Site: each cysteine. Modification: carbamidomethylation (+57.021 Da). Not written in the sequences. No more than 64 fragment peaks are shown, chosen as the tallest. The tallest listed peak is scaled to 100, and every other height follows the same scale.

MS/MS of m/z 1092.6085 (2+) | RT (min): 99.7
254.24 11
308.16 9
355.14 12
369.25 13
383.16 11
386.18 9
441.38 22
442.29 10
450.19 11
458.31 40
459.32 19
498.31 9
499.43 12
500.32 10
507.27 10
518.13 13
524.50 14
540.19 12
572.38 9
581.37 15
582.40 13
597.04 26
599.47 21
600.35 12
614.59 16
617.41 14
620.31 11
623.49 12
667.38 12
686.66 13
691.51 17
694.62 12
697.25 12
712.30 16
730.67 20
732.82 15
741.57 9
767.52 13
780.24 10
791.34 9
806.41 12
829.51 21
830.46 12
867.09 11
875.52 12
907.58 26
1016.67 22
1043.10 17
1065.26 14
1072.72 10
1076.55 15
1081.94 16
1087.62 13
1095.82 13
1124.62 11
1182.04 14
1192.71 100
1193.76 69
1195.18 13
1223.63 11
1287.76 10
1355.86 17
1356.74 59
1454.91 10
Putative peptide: VATTLMLVYPPGIGTVLPGER - 90%
Mods: none
Calculated monoisotopic mass: 2183.2024 Da
Backbone bonds with an ion: 8 of 20
Stretches of unproven order: A2-M6, P11-I13, G14-L17, P18-R21
Peaks accounted for: 458.31: y4, 1095.82: y11, 1192.71: y12, 597.04: y12++, 1355.86: y13, 1454.91: y14, 1043.10: y20++, 617.41: b6, 829.51: b8, 1356.74: b13, 254.24: b3-H2O, 599.47: b6-H2O, 830.46: b8 isotope, 1193.76: y12 isotope

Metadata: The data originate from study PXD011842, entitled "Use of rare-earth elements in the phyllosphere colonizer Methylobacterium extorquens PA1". Source species: Methylorubrum extorquens PA1. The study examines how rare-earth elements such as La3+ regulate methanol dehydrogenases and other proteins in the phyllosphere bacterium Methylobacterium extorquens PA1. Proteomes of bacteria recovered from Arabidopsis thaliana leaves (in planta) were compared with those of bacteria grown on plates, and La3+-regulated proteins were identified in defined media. Conditions of this sample: strain: PA1; material: bacterial cells. The digestion used trypsin. Recorded with HCD fragmentation (instrument: Orbitrap Fusion). Fragment masses are of low resolution, good to about 0.5 m/z.